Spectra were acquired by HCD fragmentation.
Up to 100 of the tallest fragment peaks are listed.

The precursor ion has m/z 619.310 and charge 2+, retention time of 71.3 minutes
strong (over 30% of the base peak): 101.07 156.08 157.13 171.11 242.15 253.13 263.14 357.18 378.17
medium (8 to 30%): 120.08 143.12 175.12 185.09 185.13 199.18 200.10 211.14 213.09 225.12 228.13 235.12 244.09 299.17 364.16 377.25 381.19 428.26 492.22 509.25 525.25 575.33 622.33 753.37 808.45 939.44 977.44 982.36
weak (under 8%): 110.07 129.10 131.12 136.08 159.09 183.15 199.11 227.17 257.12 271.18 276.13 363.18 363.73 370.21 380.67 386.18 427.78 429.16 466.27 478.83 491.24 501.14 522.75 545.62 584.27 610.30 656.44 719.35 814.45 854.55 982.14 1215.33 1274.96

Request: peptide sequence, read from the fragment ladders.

The 2+ precursor at m/z 619.310 corresponds to a neutral mass of 1236.605 Da.

y ladder from the C-terminus, baseline water + proton = 19.018:
y1 156.08: +137.06 = H
y2 253.13: +97.05 = P
y3 381.19: +128.06 = Q
y4 509.25: +128.06 = Q
y5 622.33: +113.08 = L/I
y6 753.37: +131.04 = M
y7 939.44: +186.07 = W
From the end of the y ladder to the whole peptide (MH+): 298.17 = an open gap

From a start of one proton (1.007), the b ions read from the N-terminal end:
b2 171.11: +170.10 = a gap that could be A + V, or G + L/I
b3 299.17: +128.06 = Q

What the steps support is [gap 170.10]QWMLQQPH; they leave the rest open. Any L could be I.

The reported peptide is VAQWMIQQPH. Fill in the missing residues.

170.10 Da is VA, whose residues add up to 170.106.
Its calculated mass is 1236.607 Da, and the precursor gives 1236.605.

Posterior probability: 99%
Labelled peaks:
y2: 253.13
imm(Q): 101.07
y1: 156.08
b2: 171.11
y6: 753.37
b3: 299.17
y5: 622.33
y7: 939.44
y2-H2O: 235.12
a2: 143.12
y4-NH3: 492.22
y3: 381.19
y4: 509.25
y3-NH3: 364.16
p-H2O++: 610.30
imm(H): 110.07
int(IQQ): 370.21
y4-H2O: 491.24
imm(W): 159.09
y3-H2O: 363.18
int(AQW): 386.18
a3: 271.18